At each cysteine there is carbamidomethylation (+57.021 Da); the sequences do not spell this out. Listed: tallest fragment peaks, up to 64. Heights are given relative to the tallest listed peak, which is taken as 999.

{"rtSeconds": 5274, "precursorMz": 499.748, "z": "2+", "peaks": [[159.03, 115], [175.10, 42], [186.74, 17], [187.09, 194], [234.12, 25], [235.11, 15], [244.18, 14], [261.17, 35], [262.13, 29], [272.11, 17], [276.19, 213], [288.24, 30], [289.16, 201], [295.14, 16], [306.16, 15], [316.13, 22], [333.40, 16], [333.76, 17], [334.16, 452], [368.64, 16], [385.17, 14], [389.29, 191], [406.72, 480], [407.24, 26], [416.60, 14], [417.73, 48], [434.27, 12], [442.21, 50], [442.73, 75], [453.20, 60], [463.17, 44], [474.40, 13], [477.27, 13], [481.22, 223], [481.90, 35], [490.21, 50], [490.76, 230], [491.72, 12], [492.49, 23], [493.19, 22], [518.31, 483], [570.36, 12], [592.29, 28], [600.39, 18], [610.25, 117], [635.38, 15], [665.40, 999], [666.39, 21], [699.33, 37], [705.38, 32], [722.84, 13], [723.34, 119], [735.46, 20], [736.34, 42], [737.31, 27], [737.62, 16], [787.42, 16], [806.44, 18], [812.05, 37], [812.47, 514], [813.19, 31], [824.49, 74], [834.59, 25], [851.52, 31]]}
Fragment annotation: 159.03: a2 | 175.10: y1 | 187.09: b2 | 276.19: y2 | 316.13: b3-H2O | 334.16: b3 | 389.29: y3 | 406.72: y6++ | 442.21: y7++ | 453.20: a4 | 463.17: b4-H2O | 481.22: b4 | 490.76: precursor-H2O++ | 518.31: y4 | 592.29: b5-H2O | 610.25: b5 | 665.40: y5 | 666.39: y5 M+1 | 705.38: b6-H2O | 723.34: b6 | 812.47: y6 | 824.49: b7
Plausible peptides:
- DAFFELTR [99%]
PTMs: none; Formula: C46H67N11O14; Calculated mass: 997.4869 Da; Matched intensity: 80%; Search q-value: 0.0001; From protein: RNA helicase (AB1Y20_010752, A0AB34IPE3); Residues: 55-62; Organism: Prymnesium parvum; Observed mass: 997.481 Da

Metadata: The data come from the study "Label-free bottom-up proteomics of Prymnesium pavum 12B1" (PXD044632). The sample originates from Prymnesium parvum. The sample: strain: 12B1; material: lyophilized cell pellet; extract: tryptic peptides (urea/SDS lysate). Digestion protease: trypsin. Spectra were acquired by CID fragmentation; the instrument was Orbitrap Fusion. Fragments were measured at unit resolution, so match them within 0.5 m/z.